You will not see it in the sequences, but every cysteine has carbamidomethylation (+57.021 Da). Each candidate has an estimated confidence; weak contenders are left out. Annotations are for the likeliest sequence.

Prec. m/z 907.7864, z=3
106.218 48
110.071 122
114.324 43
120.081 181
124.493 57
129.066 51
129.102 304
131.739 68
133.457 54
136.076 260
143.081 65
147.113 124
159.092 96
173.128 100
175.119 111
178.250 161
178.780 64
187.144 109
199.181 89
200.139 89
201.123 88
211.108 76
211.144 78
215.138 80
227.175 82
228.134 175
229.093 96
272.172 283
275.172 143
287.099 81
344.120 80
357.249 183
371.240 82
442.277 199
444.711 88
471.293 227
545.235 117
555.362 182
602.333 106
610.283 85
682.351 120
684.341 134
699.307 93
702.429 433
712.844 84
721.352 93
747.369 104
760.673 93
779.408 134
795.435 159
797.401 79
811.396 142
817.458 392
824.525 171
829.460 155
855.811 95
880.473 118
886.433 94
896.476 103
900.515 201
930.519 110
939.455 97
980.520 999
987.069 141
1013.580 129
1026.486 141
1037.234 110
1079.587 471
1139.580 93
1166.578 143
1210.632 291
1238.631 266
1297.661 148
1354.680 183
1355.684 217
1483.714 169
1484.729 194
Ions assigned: 175.119 = y1 +R | 272.172 = y2 +P | 371.240 = y3 +V | 442.277 = y4 +A | 555.362 = y5 +L | 702.429 = y6 +F | 817.458 = y7 +D | 980.520 = y8 +Y | 1079.587 = y9 +V | 1210.632 = y10 +M | 1297.661 = y11 +S | 1354.680 = y12 +G | 1483.714 = y13 +E | 201.123 = b2 +LS | 682.351 = b6 | 795.435 = b7 +L | 896.476 = b8 +T | 1238.631 = b12 | 684.341 = b13 2+ +E | 747.369 = b15-H2O 2+ | 173.128 = a2 | 187.144 = internal LT-CO | 215.138 = internal LT | 110.071 = H immonium | 120.081 = F immonium | 136.076 = Y immonium | 1355.684 = y12 13C | 1484.729 = y13 13C
Ranked matches:
* LSDKTHLTAN[Deamidated]GVEGSMVYDFLAVPR - 90%
Modifications: deamidation on N10; Precursor mass error: -3.9 ppm; Bond coverage: 17 of 24; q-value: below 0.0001; Precursor neutral mass: 2720.337 Da; Order not shown by the fragments: L1-S2, D3-H6, A9-V12

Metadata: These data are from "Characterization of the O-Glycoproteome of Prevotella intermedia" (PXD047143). Source organism: Prevotella intermedia ATCC 25611 = DSM 20706. The proteins had been digested by trypsin. The data come from Orbitrap Fusion Lumos.